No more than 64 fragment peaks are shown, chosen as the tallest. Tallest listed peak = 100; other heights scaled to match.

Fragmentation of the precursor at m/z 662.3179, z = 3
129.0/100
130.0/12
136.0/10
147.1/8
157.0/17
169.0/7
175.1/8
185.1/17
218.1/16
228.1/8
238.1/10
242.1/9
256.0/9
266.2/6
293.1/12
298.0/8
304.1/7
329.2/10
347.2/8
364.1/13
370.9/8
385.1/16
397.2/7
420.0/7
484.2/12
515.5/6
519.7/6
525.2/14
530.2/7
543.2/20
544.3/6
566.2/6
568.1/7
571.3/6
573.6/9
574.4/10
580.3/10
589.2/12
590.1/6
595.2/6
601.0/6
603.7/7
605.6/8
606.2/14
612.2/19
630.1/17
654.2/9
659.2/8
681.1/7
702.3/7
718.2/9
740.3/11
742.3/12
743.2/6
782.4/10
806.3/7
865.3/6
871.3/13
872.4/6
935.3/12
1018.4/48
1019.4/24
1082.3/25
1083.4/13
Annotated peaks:
147.1: y1 +K
218.1: y2 +A
347.2: y3 +E
543.2: y5 +PV
519.7: y9^2+
603.7: y11^2+ +PA
865.3: y15^2+
185.1: b2 +SP
256.0: b3 +A
385.1: b4 +E
484.2: b5 +V
574.4: b11^2+
129.0: y1-H2O
329.2: y3-H2O
740.3: y7-H3PO4
702.3: y13-H3PO4^2+
742.3: y13-H2O^2+
238.1: b3-H2O
157.0: a2
228.1: a3
370.9: y7-H3PO4^2+ or y10^3+
612.2: b6 or y6-H3PO4
544.3: y5 isotope
Sequence: SPAEVKS[+79.9663]PATVKS[+79.9663]PVEAK, 70% or SPAEVKS[+79.9663]PAT[+79.9663]VKSPVEAK, 25%
Taxon: Rattus norvegicus

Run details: The sample analysed here came from Rattus norvegicus. Experimental condition: strain: Sprague Dawley; material: ventral tegmental area tissue; extract: RIPA lysate, SDS-PAGE in-gel trypsin digest. Instrument | Orbitrap Fusion Lumos. The fragment scans are low resolution (about ±0.5 m/z).